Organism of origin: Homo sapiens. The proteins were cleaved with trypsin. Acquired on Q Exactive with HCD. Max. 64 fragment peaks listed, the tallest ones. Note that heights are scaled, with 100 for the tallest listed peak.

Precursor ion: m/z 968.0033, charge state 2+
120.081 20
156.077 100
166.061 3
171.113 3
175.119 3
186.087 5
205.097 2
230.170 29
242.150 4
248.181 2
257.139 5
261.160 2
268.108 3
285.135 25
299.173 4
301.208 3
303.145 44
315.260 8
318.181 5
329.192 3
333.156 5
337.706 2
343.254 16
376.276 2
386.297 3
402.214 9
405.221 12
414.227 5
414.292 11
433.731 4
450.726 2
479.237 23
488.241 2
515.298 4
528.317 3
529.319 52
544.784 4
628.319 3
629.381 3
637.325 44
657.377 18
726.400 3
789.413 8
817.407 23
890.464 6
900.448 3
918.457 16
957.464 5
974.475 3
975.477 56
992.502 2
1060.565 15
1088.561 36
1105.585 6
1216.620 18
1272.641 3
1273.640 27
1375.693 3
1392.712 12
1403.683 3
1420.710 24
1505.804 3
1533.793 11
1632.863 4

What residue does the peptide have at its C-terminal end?
Histidine (H).

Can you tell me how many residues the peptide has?
Number of residues: 15.

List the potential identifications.
[+229.1629]-LADQC[+57.0215]TGLQGFLVFH
Conf.: confident, 99%

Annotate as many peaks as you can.
156.08: y1; 975.48: b7; 529.32: b3; 303.15: y2; 1088.56: b8; 230.17: intact tag; 1273.64: b10; 285.14: y2-H2O; 1420.71: b11; 817.41: b5; 120.08: F immonium; 1216.62: b9; 657.38: b4; 343.25: b1; 918.46: b6; 1060.57: a8; 1392.71: a11; 1533.79: b12; 414.29: b2; 402.21: y3; 315.26: a1; 789.41: a5; 890.46: a6; 318.18: int. GFL; 957.46: b7-H2O; 333.16: int. QGF; 186.09: int. QG; 515.30: y4; 242.15: int. LQ; 1632.86: b13; 299.17: int. GLQ; 1403.68: b11-NH3; 1505.80: a12; 900.45: b6-H2O; 386.30: a2; 629.38: a4; 171.11: int. GL; 205.10: int. GF; 261.16: int. FL

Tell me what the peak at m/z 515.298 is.
For m/z 515.298, the assignment is y4: the last 4 residues (LVFH), charge 1+.